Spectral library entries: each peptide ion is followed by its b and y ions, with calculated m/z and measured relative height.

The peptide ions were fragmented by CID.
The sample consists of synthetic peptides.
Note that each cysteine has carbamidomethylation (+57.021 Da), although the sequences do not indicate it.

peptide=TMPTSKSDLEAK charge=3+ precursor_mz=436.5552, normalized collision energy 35
538.285/100 "y10²⁺"
233.095/11 "b2"
489.759/4 "y9²⁺"
431.196/3 "b4"
481.237/1 "b9²⁺"
218.150/1 "y2"
646.323/1 "b6"
545.758/1 "b10²⁺"
581.276/1 "b11²⁺"
395.719/1 "y7²⁺"
575.304/1 "y5"
460.277/1 "y4"
662.336/1 "y6"
147.113/1 "y1"
603.805/1 "y11²⁺"
330.148/1 "b3"
518.228/1 "b5"
367.181/1 "b7²⁺"
288.155/1 "y5²⁺"
877.463/1 "y8"
174.100/1 "y3²⁺"
790.430/1 "y7"
439.235/1 "y8²⁺"

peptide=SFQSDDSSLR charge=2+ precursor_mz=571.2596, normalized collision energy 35
454.209/100 "y8²⁺"
779.353/83 "y7"
907.412/47 "y8"
692.321/18 "y6"
235.108/18 "b2"
363.166/14 "b3"
462.267/13 "y4"
375.235/9 "y3"
450.198/9 "b4"
680.252/5 "b6"
527.744/4 "y9²⁺"
577.294/4 "y5"
967.400/3 "b9"
288.203/3 "y2"
767.284/3 "b7"
175.119/3 "y1"
854.316/2 "b8"
565.225/1 "b5"
346.664/1 "y6²⁺"
289.151/1 "y5²⁺"

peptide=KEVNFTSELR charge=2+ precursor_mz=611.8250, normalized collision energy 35
965.505/100 "y8"
1094.548/84 "y9"
866.437/73 "y7"
288.203/72 "y2"
935.447/54 "b8"
752.394/45 "y6"
605.325/36 "y5"
504.278/22 "y4"
357.213/12 "b3"
258.145/7 "b2"
1048.531/7 "b9"
618.325/5 "b5"
417.246/5 "y3"
719.372/4 "b6"
471.256/3 "b4"
175.119/3 "y1"
806.404/2 "b7"
547.777/2 "y9²⁺"
483.256/1 "y8²⁺"
468.227/1 "b8²⁺"
433.722/1 "y7²⁺"
360.190/1 "b6²⁺"
303.166/1 "y5²⁺"
524.769/1 "b9²⁺"

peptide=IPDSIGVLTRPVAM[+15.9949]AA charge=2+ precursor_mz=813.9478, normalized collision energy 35
1101.609/100 "y11"
945.519/76 "y9"
1052.610/58 "b10"
832.435/51 "y8"
733.905/45 "b14²⁺"
769.424/40 "b15²⁺"
575.286/39 "y6"
575.335/39 "b11²⁺"
757.406/36 "y15²⁺"
731.387/34 "y7"
682.377/23 "b7"
1044.587/19 "y10"
1248.731/16 "b12"
795.461/13 "b8"
526.287/11 "b5"
1214.693/10 "y12"
1319.768/10 "b13"
413.203/10 "b4"
1301.725/8 "y13"
1416.752/8 "y14"
896.509/6 "b9"
583.309/5 "b6"
551.308/5 "y11²⁺"
660.388/5 "b13²⁺"
326.171/4 "b3"
379.165/4 "y4"
308.127/3 "y3"
624.869/2 "b12²⁺"
651.366/2 "y13²⁺"
1513.804/1 "y15"
1149.663/1 "b11"
478.233/1 "y5"
1466.804/1 "b14"
708.879/1 "y14²⁺"
607.850/1 "y12²⁺"
473.263/1 "y9²⁺"

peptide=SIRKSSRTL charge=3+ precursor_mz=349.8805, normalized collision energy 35
424.259/100 "y7²⁺"
485.319/66 "b4"
476.283/45 "y4"
563.315/37 "y5"
286.679/36 "b5²⁺"
480.801/32 "y8²⁺"
243.163/29 "b4²⁺"
458.770/22 "b8²⁺"
282.161/21 "y5²⁺"
201.123/16 "b2"
389.251/14 "y3"
330.195/11 "b6²⁺"
408.246/10 "b7²⁺"
357.224/9 "b3"
233.150/5 "y2"
132.102/4 "y1"
179.116/2 "b3²⁺"
238.645/1 "y4²⁺"
691.410/1 "y6"
572.352/1 "b5"
195.129/1 "y3²⁺"

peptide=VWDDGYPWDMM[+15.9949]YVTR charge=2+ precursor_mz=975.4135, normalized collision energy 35
1214.533/100 "y9"
736.294/28 "b6"
931.401/9 "y7"
1434.618/8 "y11"
816.374/6 "y6"
832.840/5 "y13²⁺"
833.346/5 "b7"
607.770/4 "y9²⁺"
1377.597/4 "y10"
925.879/3 "y14²⁺"
1664.672/3 "y13"
516.209/3 "b4"
538.298/3 "y4"
1019.426/3 "b8"
1117.480/3 "y8"
1549.645/3 "y12"
685.334/3 "y5"
401.182/3 "b3"
1134.453/2 "b9"
1674.660/2 "b13"
573.230/2 "b5"
1265.493/1 "b10"
1412.529/1 "b11"
286.155/1 "b2"
559.244/1 "y8²⁺"
375.235/1 "y3"
1575.592/1 "b12"
717.813/1 "y11²⁺"
1775.708/1 "b14"
276.167/1 "y2"
689.302/1 "y10²⁺"
775.326/1 "y12²⁺"